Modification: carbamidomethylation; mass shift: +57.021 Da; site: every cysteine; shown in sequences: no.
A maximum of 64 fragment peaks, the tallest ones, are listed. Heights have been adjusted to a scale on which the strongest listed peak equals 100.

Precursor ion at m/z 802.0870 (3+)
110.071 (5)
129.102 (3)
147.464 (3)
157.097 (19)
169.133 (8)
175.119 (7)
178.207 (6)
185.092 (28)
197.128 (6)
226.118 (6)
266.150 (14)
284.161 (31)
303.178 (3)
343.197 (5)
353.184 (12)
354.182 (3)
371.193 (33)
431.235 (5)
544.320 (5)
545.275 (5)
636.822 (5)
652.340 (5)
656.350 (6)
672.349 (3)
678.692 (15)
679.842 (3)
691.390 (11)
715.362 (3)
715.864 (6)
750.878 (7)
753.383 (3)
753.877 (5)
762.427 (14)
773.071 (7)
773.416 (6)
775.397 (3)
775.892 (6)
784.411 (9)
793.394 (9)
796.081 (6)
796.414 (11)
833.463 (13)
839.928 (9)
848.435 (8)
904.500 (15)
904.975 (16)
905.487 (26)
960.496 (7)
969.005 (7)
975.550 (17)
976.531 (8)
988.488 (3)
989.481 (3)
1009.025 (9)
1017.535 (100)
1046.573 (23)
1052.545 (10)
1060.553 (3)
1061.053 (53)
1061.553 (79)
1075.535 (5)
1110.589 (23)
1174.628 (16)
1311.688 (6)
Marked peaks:
y1	175.119
y2	303.178
y3	431.235
y4	544.320
y5	691.390
y6	762.427
y7	833.463
y8	904.500
y10	1046.573
y11	1174.628
y12	1311.688
y12^2	656.350
y14^2	784.411
y15^2	848.435
y16^2	904.975
y17^2	969.005
y18^2	1017.535
y19^2	1061.053
y20^2	1110.589
y21^3	773.071
b2	185.092
b3	284.161
b4	371.193
b12^2	679.842
b13^2	715.362
b14^2	750.878
y14-NH3^2	775.892
y15-NH3^2	839.928
y17-NH3^2	960.496
y18-NH3^2	1009.025
y19-NH3^2	1052.545
b3-H2O	266.150
b4-H2O	353.184
a2	157.097
a4	343.197
p-H2O^3	796.081
p-NH3^3	796.414
internal-PV-CO	169.133
internal-PV	197.128
internal-PQ	226.118
H immonium	110.071
b4-H2O 13C	354.182
y21^3 13C	773.416
y16^2 13C	905.487
y19^2 13C	1061.553
Top candidate: SPVSPQLQQQHQAAAAAFLQQR, 99%
Modified residues: none
Formula: C104H166N34O32
Mass error: -0.7 ppm
Share of listed intensity explained: 87%
Bonds covered: 20 of 21
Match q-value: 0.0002
Residues whose order the peaks leave open: none

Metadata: Recorded for this sample: run type: standard; material: synthetic tryptic peptide pool. Run on Orbitrap Fusion ETD, fragmented with HCD. Material: synthetic peptides.